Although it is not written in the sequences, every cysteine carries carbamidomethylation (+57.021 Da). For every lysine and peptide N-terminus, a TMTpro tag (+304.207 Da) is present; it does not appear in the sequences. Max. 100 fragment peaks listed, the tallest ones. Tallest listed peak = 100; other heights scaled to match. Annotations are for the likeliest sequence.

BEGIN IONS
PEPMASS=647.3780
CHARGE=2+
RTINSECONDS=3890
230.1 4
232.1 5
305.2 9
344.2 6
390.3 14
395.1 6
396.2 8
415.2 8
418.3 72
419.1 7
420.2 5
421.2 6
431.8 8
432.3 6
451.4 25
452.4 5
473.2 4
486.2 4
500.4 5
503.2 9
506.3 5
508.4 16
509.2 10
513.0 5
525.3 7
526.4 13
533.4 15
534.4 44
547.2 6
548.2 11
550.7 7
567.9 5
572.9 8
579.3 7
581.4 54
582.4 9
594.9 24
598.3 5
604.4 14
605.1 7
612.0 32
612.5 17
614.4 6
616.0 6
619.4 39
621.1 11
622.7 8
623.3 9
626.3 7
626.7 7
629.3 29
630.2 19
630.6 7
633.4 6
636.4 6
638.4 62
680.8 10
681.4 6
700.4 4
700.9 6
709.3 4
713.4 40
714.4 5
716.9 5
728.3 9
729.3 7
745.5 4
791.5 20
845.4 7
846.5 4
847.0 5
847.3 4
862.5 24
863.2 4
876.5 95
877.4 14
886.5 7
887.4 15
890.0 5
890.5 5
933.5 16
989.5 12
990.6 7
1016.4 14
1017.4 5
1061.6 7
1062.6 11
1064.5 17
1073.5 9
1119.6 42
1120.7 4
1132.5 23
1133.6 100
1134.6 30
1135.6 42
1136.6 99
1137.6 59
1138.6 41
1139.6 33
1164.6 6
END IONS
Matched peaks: {"y3-17": 344.2, "a1": 390.3, "y4-17": 415.2, "b1": 418.3, "y4": 432.3, "y5": 503.2, "b2": 581.4, "b2+i": 582.4, "y6-18": 598.3, "precursor-18^2": 638.4, "y7": 713.4, "y7+i": 714.4, "b4": 791.5, "b5": 862.5, "y8": 876.5, "y8+i": 877.4, "b6": 933.5, "b8": 1119.6, "b8+i": 1120.7}
Top hit: IYPIAAGER
Chance of being right: 0.99
Modified residues: only the fixed ones
Calculated monoisotopic mass: 1292.7413 Da
Precursor mass error: +0.1 ppm
Intensity explained: 31%
Backbone bonds with an ion: 6 of 8
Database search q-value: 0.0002
From protein: Peptidase (KY5_6824, A0A291QJU0)
Protein positions: 203-211
Species: Streptomyces formicae
Order not shown by the fragments: P3-I4, G7-E8

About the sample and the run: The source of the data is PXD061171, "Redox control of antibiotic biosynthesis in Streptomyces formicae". Source organism: Streptomyces formicae. Sample conditions: material: whole-cell biomass; medium: SFM agar; time: 5 days growth. Cleaved with trypsin. The fragmentation method was CID, and the measurements were made on Orbitrap Eclipse. Fragment tolerance: 0.5 m/z.